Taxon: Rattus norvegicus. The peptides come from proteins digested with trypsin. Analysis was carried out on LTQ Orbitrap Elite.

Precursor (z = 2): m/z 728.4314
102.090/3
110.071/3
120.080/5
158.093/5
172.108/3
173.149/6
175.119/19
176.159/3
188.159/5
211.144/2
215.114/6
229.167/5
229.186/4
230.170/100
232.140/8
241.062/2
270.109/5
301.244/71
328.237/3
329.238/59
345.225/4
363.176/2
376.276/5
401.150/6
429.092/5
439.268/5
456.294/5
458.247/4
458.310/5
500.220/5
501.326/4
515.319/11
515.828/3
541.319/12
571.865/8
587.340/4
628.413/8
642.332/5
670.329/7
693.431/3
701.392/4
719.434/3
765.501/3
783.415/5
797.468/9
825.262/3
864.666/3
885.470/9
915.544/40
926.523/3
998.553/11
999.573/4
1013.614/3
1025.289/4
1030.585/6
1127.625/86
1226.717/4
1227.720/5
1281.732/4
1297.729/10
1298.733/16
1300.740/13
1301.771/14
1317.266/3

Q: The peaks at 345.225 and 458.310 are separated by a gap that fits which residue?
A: The separation is 113.085, consistent with leucine or isoleucine (L/I) at residue mass 113.084.

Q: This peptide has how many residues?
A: Residue count: 12.

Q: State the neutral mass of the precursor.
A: It comes to 1454.848 Da, via (m/z − 1.00728) × 2.

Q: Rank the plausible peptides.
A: (+229.16)-VPDGMVGLIIGR
Certainty: 0.99

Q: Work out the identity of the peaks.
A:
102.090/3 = n/a
110.071/3 = n/a
120.080/5 = n/a
158.093/5 = y1-NH3
172.108/3 = n/a
173.149/6 = n/a
175.119/19 = y1
176.159/3 = n/a
188.159/5 = n/a
211.144/2 = n/a
215.114/6 = y2-NH3
229.167/5 = n/a
229.186/4 = n/a
230.170/100 = intact tag
232.140/8 = y2
241.062/2 = n/a
270.109/5 = int(PDG)
301.244/71 = a1
328.237/3 = n/a
329.238/59 = b1
345.225/4 = y3
363.176/2 = n/a
376.276/5 = n/a
401.150/6 = int(PDGM)
429.092/5 = n/a
439.268/5 = n/a
456.294/5 = n/a
458.247/4 = n/a
458.310/5 = y4
500.220/5 = int(PDGMV)
501.326/4 = n/a
515.319/11 = n/a
515.828/3 = n/a
541.319/12 = b3
571.865/8 = n/a
587.340/4 = n/a
628.413/8 = y6
642.332/5 = n/a
670.329/7 = n/a
693.431/3 = n/a
701.392/4 = n/a
719.434/3 = n/a
765.501/3 = n/a
783.415/5 = n/a
797.468/9 = n/a
825.262/3 = n/a
864.666/3 = n/a
885.470/9 = b7
915.544/40 = y9
926.523/3 = n/a
998.553/11 = b8
999.573/4 = n/a
1013.614/3 = n/a
1025.289/4 = n/a
1030.585/6 = n/a
1127.625/86 = y11
1226.717/4 = n/a
1227.720/5 = n/a
1281.732/4 = b11
1297.729/10 = n/a
1298.733/16 = n/a
1300.740/13 = n/a
1301.771/14 = n/a
1317.266/3 = n/a

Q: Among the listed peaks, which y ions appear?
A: y1, y2, y3, y4, y6, y9 and y11.

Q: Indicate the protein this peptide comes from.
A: Far upstream element-binding protein 2 (Khsrp, Q99PF5), residues 152 to 163.

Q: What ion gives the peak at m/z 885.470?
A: The annotation at m/z 885.470 is b7, which stands for the first 7 residues (VPDGMVG), charge 1+.